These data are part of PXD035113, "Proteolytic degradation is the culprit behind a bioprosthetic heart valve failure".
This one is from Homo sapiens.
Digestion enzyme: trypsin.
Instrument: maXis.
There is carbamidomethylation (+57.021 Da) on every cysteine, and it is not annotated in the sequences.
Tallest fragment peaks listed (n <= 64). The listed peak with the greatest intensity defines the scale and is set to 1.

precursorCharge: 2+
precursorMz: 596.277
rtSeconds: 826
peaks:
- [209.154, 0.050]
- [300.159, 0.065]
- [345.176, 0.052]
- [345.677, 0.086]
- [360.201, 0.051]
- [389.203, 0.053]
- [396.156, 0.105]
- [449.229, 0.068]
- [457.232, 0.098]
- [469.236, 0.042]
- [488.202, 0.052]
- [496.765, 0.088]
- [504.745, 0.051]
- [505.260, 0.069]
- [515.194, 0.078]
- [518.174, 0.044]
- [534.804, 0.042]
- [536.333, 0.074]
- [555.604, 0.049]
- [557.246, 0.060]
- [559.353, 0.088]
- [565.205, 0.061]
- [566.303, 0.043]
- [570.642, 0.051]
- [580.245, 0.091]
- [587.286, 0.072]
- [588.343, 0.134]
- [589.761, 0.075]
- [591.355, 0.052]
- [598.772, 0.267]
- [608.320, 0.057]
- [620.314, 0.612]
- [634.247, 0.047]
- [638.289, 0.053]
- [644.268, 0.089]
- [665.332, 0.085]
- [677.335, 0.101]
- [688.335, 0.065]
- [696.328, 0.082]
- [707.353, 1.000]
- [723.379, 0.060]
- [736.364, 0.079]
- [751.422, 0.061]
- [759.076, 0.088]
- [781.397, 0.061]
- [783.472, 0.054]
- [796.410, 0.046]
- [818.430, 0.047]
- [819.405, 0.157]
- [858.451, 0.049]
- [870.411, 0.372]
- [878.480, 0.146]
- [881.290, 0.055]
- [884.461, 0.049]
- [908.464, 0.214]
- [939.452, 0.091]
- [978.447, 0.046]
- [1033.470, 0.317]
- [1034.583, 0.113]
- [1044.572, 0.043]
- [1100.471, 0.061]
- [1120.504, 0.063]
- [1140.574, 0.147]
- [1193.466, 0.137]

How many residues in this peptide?
The peptide has 10 residues.

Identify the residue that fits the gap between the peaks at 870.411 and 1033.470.
The gap comes to 163.059. The residue that fits is tyrosine (Y), residue mass 163.063.

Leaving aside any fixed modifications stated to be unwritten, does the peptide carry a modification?
No, none.

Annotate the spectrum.
360.201: y3, 620.314: y5, 707.353: y6, 870.411: y7, 1033.470: y8, 1120.504: y9, 345.176: y6-H2O^2+

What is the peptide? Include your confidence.
#1 ASYYSPYGQR 99%

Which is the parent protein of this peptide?
Intelectin-1 (ITLN1, Q8WWA0), residues 220 to 229 (other genes whose proteins hold it: 1).

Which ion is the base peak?
m/z 707.353 is assigned as y6, that is, the last 6 residues (SPYGQR), charge 1+.

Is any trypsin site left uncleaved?
None present.